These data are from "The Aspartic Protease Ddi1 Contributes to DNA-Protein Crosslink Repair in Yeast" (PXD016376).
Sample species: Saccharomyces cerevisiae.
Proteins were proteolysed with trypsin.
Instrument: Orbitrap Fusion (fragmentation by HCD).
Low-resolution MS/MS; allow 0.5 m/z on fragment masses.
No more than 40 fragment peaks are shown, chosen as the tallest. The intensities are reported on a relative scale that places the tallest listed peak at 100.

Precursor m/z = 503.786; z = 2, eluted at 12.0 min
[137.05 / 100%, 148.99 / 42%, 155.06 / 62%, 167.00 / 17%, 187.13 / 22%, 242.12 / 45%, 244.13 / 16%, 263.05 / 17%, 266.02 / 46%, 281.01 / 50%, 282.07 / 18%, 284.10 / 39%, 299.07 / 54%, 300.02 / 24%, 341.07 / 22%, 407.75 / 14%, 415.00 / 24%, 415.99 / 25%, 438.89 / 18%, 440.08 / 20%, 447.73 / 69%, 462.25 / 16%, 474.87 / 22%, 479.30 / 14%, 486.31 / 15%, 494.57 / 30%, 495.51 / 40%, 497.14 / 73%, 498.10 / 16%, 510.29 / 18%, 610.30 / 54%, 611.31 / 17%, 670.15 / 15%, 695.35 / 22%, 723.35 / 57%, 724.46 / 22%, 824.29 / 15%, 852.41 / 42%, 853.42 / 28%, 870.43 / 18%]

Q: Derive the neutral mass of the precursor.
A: 1005.557 Da, where the mass equals 2 times (m/z − 1.00728).

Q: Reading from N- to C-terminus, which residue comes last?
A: Lysine (K)

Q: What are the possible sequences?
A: R(+10.01)SQDILEK(+8.01) (almost certain)

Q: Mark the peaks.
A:
137.05 → y1-H2O
155.06 → y1
284.10 → y2
494.57 → prec-H2O++
497.14 → b4
498.10 → b4 isotope
510.29 → y4
610.30 → b5
611.31 → b5 isotope
695.35 → a6
723.35 → b6
724.46 → b6 isotope
852.41 → b7
853.42 → b7 isotope

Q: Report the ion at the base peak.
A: At m/z 137.05 the ion is y1-H2O, which denotes the last residue (K), charge 1+ after loss of water.

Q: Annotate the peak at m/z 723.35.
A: The ion observed at m/z 723.35 is b6. It represents the first 6 residues (RSQDIL), charge 1+.

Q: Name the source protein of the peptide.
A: Protein MLP1 (MLP1, Q02455), residues 1285 to 1292.

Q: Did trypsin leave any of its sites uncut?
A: No missed sites.